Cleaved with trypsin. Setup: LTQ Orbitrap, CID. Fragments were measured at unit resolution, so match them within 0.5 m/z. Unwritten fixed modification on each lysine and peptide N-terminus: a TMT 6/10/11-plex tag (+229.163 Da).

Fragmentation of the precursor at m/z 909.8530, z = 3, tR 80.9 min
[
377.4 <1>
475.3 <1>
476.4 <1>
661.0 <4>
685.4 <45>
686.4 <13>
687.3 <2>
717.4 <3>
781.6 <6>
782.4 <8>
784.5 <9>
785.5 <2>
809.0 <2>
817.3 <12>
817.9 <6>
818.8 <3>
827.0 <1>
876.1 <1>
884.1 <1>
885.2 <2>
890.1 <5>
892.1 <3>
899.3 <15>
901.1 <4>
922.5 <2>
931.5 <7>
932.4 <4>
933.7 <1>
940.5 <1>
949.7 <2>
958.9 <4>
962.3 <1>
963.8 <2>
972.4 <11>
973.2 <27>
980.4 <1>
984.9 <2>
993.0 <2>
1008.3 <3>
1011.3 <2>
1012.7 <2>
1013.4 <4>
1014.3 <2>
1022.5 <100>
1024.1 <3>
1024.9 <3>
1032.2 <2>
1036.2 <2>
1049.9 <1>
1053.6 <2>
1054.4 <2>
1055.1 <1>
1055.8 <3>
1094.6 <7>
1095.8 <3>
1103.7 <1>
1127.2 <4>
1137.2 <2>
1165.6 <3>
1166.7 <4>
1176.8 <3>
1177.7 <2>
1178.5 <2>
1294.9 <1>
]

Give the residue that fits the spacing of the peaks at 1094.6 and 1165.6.
The two peaks differ by 71.0; this matches alanine (A), residue mass 71.0.

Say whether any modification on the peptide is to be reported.
No, none.

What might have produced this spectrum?
QISQEHTPVALEAYFVPLVK
Certainty: very strong, 99%

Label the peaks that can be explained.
{"y4+": 685.4, "y5+ +V": 784.5, "y6+ +F": 931.5, "y7+ +Y": 1094.6, "y8+ +A": 1165.6, "b7+": 1053.6, "b10++ +PVA": 661.0, "b11++ +L": 717.4, "b12++ +E": 782.4, "b13++ +A": 817.3, "b14++ +Y": 899.3, "b15++ +F": 972.4, "b16++ +V": 1022.5, "b18++ +PL": 1127.2, "y5+ 13C": 785.5, "y6+ 13C": 932.4, "b7+ 13C": 1054.4}

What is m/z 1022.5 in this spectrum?
m/z 1022.5 = b16++; the first 16 residues (QISQEHTPVALEAYFV), charge 2+.

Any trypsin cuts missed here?
Missed sites: 0.